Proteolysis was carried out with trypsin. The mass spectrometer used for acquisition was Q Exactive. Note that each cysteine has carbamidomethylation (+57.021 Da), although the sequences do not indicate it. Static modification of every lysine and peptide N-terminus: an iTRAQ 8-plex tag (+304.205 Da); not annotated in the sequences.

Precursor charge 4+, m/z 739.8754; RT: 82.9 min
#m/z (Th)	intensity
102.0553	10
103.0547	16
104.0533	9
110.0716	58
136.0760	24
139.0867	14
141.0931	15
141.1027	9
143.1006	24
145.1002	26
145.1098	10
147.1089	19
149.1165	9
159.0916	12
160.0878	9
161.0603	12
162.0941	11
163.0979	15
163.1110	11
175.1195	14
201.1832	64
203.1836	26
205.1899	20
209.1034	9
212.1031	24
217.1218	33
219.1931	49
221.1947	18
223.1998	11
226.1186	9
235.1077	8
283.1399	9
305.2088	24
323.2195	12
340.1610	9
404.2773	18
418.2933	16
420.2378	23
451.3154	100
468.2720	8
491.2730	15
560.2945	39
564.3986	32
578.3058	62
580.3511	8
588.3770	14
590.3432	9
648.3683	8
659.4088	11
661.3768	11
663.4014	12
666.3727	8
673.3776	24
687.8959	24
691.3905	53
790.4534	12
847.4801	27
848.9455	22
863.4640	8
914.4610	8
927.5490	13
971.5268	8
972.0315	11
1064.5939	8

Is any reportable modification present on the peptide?
No, nothing to report.

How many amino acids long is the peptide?
21 residues in total.

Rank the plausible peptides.
DASIVGFFDDSFSEAHSEFLK, 99%

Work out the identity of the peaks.
451.3154,y1
578.3058,b3
110.0716,immonium H
691.3905,b4
560.2945,b3-H2O
564.3986,y2
847.4801,b6
305.2088,cleaved tag
673.3776,b4-H2O
420.2378,b1
491.2730,b2
927.5490,y5
790.4534,b5
102.0553,immonium E
1064.5939,y6

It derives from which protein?
Protein disulfide-isomerase A3 (PDIA3, P30101), residues 153 to 173.

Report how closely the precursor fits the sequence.
The calculated value is m/z 739.8761, and the resulting error is -0.9 ppm.